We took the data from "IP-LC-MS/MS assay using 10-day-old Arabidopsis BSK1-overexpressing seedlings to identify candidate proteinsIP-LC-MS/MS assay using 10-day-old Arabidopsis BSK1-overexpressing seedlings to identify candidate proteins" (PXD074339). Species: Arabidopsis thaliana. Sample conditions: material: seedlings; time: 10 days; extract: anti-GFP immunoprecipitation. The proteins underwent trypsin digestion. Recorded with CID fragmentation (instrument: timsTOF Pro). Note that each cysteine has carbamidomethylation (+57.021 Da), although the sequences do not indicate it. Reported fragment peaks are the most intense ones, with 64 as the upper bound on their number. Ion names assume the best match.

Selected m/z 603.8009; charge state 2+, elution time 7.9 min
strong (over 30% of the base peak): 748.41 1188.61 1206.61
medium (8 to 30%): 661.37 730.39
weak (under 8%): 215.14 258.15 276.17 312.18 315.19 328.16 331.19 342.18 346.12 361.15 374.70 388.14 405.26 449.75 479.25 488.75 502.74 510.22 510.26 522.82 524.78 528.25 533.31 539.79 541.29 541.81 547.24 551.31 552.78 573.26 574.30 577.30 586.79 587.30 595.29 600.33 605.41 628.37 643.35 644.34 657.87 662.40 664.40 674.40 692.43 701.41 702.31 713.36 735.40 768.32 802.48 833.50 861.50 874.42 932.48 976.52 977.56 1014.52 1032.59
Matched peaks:
276.17	y2
533.31	y4
661.37	y5
331.19	y5^2
748.41	y6
374.70	y6^2
861.50	y7
976.52	y8
488.75	y8^2
346.12	b3
643.35	y5-H2O
644.34	y5-NH3
730.39	y6-H2O
595.29	parent-NH3^2
1206.61	parent
Ranking:
1. ETDLSQEKTR: 0.99
Formula: C48H83N15O21 | Cleavages seen: 6 of 9 | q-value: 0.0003 | Measured neutral mass: 1205.587 Da | Residues the ladder does not order: E1-T2, E7-K8, T9-R10